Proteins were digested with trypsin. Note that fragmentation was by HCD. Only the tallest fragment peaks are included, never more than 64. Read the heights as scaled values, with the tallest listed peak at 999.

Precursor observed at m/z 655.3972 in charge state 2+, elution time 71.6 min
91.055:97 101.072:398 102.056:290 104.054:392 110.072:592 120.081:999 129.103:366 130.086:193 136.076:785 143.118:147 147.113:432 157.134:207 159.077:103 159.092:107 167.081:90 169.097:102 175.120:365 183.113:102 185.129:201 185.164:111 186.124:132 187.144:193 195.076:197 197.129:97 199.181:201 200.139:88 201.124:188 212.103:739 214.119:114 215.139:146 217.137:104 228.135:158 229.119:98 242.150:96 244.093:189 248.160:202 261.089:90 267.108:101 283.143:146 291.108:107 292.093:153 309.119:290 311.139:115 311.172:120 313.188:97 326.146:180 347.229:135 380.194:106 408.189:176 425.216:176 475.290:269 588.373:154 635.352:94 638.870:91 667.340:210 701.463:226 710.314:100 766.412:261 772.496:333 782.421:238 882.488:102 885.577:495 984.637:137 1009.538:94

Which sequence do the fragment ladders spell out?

The neutral mass of the precursor (m/z 655.3972, 2+) is 1308.780 Da.

y series (read from the C-terminus; start 19.018, water plus a proton):
y1 147.113: +128.095 = K
y2 248.160: +101.047 = T
y3 347.229: +99.069 = V
y(n) 475.290: +128.061 = possibly Q, or A + G
y(n) 588.373: +113.083 = L/I
y(n) 701.463: +113.090 = L/I
y(n) 772.496: +71.033 = A
y(n) 885.577: +113.081 = L/I
y(n) 984.637: +99.060 = V
From the final y ion to the whole peptide (MH+): 325.15 = a gap, not read here

We read the b series from the N-terminus, starting from a proton (1.007):
b2 212.103: +211.096 = possibly N + P
b3 326.146: +114.043 = N
b4 425.216: +99.070 = V

What the steps support is [gap 211.096]NVLALL[gap 128.061]VTK; they leave the rest open. L = Leu or Ile.

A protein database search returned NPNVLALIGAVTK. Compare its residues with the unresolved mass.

NP weighs 211.096, for the gap of 211.096.
GA weighs 128.059, for the gap of 128.061.
Total: 1308.777 Da calculated, 1308.780 Da from the precursor.

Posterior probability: 99%
Ions assigned: 129.103 [y1-H2O+], 130.086 [y1-NH3+], 147.113 [y1+], 195.076 [b2-NH3+], 212.103 [b2+], 228.135 [int GAV], 242.150 [int IGA], 248.160 [y2+], 309.119 [b3-NH3+], 311.172 [int PNV], 326.146 [b3+], 347.229 [y3+], 408.189 [b4-NH3+], 425.216 [b4+], 475.290 [y5+], 588.373 [y6+], 701.463 [y7+], 772.496 [y8+], 885.577 [y9+], 984.637 [y10+]